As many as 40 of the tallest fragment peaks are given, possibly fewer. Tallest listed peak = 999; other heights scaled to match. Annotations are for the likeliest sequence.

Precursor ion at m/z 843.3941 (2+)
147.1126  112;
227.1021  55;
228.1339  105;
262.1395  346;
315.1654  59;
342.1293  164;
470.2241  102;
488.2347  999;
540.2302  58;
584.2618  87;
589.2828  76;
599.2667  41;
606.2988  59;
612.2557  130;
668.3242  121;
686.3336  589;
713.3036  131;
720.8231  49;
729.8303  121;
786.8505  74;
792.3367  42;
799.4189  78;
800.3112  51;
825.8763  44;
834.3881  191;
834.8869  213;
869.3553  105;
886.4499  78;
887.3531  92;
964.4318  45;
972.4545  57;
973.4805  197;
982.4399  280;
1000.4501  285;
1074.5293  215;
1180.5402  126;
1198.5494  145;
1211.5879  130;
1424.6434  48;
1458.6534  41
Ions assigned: 147.1126 [y1 +K], 262.1395 [y2 +D], 488.2347 [y4 +PE], 589.2828 [y5 +T], 686.3336 [y6 +P], 799.4189 [y7 +L], 886.4499 [y8 +S], 973.4805 [y9 +S], 1074.5293 [y10 +T], 1211.5879 [y11 +H], 606.2988 [y11 2+], 1458.6534 [y13 +SC[+57.0215]], 729.8303 [y13 2+], 786.8505 [y14 2+ +N], 228.1339 [b2 +LN], 315.1654 [b3 +S], 612.2557 [b5 +C[+57.0215]H], 713.3036 [b6 +T], 1000.4501 [b9 +SSL], 1198.5494 [b11 +PT], 1424.6434 [b13 +PE], 470.2241 [y4-H2O], 668.3242 [y6-H2O], 720.8231 [y13-H2O 2+], 869.3553 [b8-H2O], 982.4399 [b9-H2O], 1180.5402 [b11-H2O], 584.2618 [a5], 972.4545 [a9], 834.3881 [p-H2O 2+], 834.8869 [p-NH3 2+], 227.1021 [internal PE], 342.1293 [internal PED], 540.2302 [internal PTPED]
Possible sequences:
1. LNSC[+57.0215]HTSSLPTPEDK 99%
Formula: C69H112N20O27S; Theoretical neutral mass: 1684.7726 Da; Precursor mass error: +0.6 ppm; Bond coverage: 13 of 14; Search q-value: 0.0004; Measured neutral mass: 1684.774 Da; Peptide ends: one end was not made by the enzyme; Residues whose order the peaks leave open: P12-E13

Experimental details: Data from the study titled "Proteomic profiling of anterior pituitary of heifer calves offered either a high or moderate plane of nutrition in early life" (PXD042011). Species: Bos taurus. Sample details: material: anterior pituitary; treatment: high plane of nutrition; time: 21 weeks of age. The digesting enzyme was trypsin. Fragmentation by HCD; spectra measured on Q Exactive HF.